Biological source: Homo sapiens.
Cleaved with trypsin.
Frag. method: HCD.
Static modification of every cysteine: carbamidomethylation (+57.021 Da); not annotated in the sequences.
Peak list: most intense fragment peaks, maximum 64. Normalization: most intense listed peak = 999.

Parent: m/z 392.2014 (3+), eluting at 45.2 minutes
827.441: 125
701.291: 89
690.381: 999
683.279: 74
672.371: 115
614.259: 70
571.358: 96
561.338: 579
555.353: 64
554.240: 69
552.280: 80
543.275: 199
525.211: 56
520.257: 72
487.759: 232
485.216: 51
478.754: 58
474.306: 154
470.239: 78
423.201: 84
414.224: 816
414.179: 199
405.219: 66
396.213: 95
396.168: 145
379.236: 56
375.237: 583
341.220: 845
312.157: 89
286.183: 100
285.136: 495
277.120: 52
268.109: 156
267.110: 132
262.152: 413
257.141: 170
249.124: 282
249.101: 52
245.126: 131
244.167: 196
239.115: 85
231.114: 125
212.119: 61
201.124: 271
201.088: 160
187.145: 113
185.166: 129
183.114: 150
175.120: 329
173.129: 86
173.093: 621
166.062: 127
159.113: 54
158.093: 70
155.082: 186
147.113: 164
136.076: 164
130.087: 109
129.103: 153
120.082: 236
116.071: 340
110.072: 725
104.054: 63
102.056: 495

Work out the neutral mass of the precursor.
1173.582 Da, the result of (m/z minus 1.00728) times 3.

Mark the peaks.
175.120 y1, 262.152 y2, 375.237 y3, 474.306 y4, 561.338 y5, 690.381 y6, 827.441 y7, 414.224 y7++, 487.759 y8++, 552.280 y9++, 201.088 b2, 485.216 b4, 614.259 b5, 701.291 b6, 158.093 y1-NH3, 245.126 y2-NH3, 672.371 y6-H2O, 405.219 y7-H2O++, 478.754 y8-H2O++, 543.275 y9-H2O++, 683.279 b6-H2O, 173.093 a2, 173.129 internal-IS-CO, 183.114 internal-IS-H2O, 201.124 internal-IS, 239.115 internal-HQ[+0.9840]-CO, 249.124 internal-EF-CO, 257.141 internal-FH-CO, 267.110 internal-HQ[+0.9840], 277.120 internal-EF, 285.136 internal-FH, 396.168 internal-EFH-H2O, 414.179 internal-EFH, 102.056 imm E, 110.072 imm H, 120.082 imm F

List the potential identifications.
AEFHQ[+0.9840]SVISR [99%]

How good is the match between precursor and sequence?
theoretical_mz=392.1999; error=+3.9 ppm.

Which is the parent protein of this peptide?
Desmoglein-3 (DSG3, P32926), residues 353 to 362.

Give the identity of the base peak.
Peak at m/z 690.381, assigned y6: the last 6 residues (QSVISR), charge 1+.

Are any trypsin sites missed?
Zero missed sites.